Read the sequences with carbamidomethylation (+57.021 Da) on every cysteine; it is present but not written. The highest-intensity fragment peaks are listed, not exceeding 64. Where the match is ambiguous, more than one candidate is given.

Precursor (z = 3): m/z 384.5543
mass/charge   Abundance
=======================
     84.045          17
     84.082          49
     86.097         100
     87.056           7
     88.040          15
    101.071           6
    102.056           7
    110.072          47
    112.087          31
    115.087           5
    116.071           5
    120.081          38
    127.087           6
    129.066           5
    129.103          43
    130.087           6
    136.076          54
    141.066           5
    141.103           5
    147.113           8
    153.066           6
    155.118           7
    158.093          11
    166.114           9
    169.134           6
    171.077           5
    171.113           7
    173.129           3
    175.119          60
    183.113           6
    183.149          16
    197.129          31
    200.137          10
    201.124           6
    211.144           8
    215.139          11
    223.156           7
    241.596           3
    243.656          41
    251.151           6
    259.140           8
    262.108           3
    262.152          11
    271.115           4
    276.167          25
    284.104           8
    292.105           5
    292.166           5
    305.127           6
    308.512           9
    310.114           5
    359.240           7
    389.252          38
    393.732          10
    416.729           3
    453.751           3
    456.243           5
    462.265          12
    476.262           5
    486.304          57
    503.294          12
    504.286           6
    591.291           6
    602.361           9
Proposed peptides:
1. YKVSTSPLTR	95%
PTMs: none | Chemical formula: C51H86N14O16 | Monoisotopic mass: 1150.6346 Da | Precursor error: +5.6 ppm | Intensity explained: 56% | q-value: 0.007 | Source protein: Thioredoxin-related transmembrane protein 2 (Tmx2, Q9D710) | Protein positions: 206-215 | Stretches of unproven order: Y1-K2, V3-S6
Identified fragments: 175.119: y1; 276.167: y2; 389.252: y3; 486.304: y4; 243.656: y4++; 292.166: b2; 158.093: y1-NH3; 259.140: y2-NH3; 183.149: internal-PL-CO; 197.129: internal-LT-H2O; 211.144: internal-PL; 215.139: internal-LT; 84.082: immonium K-NH3; 86.097: immonium L/I; 112.087: immonium R-NH3; 136.076: immonium Y

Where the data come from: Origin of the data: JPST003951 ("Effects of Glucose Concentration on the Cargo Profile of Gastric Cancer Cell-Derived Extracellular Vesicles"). The biological material was derived from Mus musculus. Experimental condition: strain: GAN-KP gastric cancer cells; material: extracellular vesicles from conditioned medium. The proteins had been digested by trypsin. Spectra were acquired on Q Exactive.